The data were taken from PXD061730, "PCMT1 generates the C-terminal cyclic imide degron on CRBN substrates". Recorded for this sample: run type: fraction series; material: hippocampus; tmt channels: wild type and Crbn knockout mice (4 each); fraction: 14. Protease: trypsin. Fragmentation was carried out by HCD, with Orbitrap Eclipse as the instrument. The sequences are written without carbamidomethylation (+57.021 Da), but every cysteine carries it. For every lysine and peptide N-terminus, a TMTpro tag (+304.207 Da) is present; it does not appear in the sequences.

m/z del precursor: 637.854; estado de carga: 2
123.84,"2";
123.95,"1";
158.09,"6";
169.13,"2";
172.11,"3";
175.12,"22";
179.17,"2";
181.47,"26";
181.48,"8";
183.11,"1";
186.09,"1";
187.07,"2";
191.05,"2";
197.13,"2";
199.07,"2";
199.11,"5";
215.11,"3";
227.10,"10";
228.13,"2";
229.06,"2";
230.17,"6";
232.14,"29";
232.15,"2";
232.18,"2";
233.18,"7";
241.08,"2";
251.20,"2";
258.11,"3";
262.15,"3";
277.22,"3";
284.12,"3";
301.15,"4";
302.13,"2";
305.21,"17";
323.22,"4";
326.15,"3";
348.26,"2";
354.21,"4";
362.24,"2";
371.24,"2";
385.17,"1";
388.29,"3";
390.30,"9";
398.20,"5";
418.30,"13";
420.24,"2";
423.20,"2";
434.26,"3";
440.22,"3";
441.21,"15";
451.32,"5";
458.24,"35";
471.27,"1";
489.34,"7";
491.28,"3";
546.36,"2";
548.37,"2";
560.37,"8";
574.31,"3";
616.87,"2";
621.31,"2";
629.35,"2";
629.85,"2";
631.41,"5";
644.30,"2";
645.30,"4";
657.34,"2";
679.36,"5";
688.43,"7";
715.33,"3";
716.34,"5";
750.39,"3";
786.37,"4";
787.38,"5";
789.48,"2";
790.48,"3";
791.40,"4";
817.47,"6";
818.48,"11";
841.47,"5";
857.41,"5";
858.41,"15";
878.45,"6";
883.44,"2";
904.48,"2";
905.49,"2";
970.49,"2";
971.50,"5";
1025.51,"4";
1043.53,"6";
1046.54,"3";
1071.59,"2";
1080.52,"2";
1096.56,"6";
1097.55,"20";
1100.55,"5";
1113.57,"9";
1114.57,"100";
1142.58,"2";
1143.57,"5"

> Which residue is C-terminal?
Arginine (R).

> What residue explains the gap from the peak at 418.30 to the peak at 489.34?
That is a gap of 71.04, so it matches alanine (A) (residue mass 71.04).

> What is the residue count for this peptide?
Residue count: 10.

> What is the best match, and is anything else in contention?
LAAAGEPEGR, very high

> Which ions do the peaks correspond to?
158.09 y1-NH3, 175.12 y1, 215.11 y2-NH3, 232.14 y2, 258.11 int. AGE, 284.12 int. GEP, 305.21 whole tag, 390.30 a1, 418.30 b1, 440.22 y4-H2O, 441.21 y4-NH3, 458.24 y4, 489.34 b2, 560.37 b3, 631.41 b4, 644.30 y6, 688.43 b5, 715.33 y7, 786.37 y8, 789.48 a6, 817.47 b6, 857.41 y9

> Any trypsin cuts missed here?
No site was missed.

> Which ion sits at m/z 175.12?
m/z 175.12 = y1; the last residue (R), charge 1+.